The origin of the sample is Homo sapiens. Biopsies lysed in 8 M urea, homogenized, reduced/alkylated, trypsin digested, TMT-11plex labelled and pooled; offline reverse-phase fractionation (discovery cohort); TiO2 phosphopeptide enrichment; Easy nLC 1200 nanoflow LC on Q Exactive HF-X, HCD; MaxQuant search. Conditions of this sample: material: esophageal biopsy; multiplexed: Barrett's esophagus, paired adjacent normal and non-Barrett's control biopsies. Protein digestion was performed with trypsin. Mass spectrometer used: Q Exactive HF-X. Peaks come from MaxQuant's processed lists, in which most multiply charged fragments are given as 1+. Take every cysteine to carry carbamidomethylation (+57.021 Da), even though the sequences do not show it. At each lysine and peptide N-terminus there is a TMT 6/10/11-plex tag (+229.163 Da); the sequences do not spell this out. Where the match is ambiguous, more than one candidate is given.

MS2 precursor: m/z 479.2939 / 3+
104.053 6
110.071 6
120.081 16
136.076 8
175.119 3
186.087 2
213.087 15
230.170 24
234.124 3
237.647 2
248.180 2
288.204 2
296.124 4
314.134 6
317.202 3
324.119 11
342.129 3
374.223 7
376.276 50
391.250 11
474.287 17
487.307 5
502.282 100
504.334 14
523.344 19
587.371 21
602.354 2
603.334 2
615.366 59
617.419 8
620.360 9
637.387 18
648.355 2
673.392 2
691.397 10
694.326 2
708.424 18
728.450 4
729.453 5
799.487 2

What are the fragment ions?
ion	m/z
imm. F	120.08
internal GQ	186.09
cleaved tag	230.17
b1	317.20
b2	374.22
y1	376.28
a3	474.29
b3	502.28
y2	523.34
a4	587.37
b4	615.37
y3-NH3	620.36
y3	637.39
y4-NH3	691.40
y4	708.42
b5	728.45
b6	799.49

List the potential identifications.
{"SGQILANFK": "secure, 99%"}

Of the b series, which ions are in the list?
b1, b2, b3, b4, b5 and b6.